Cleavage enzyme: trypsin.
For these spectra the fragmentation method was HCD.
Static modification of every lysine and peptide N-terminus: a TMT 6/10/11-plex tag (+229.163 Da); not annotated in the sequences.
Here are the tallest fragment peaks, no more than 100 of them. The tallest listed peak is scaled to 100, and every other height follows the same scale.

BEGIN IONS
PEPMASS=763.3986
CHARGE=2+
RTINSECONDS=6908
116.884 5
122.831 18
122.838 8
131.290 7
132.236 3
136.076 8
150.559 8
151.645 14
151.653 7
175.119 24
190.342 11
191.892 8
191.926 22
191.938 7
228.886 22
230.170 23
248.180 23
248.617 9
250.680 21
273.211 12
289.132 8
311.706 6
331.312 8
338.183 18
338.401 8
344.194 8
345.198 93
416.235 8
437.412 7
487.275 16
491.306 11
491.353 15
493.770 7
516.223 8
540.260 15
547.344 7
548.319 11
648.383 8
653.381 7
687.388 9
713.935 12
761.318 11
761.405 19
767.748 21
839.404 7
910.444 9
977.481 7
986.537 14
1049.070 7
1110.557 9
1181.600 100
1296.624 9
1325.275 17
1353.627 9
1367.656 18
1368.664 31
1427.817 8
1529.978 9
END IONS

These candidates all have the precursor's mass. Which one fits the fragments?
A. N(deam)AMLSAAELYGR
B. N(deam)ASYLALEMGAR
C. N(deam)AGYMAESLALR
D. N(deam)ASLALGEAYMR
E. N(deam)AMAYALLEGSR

Choice D, N(deam)ASLALGEAYMR.

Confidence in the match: 0.99
Matched peaks: [(175.119, "y1"), (540.260, "y4"), (839.404, "y7"), (910.444, "y8"), (1110.557, "y10"), (1181.600, "y11"), (345.198, "b1"), (416.235, "b2"), (687.388, "b5"), (986.537, "b8"), (289.132, "y2-17"), (136.076, "Imm-Y"), (230.170, "intact tag")]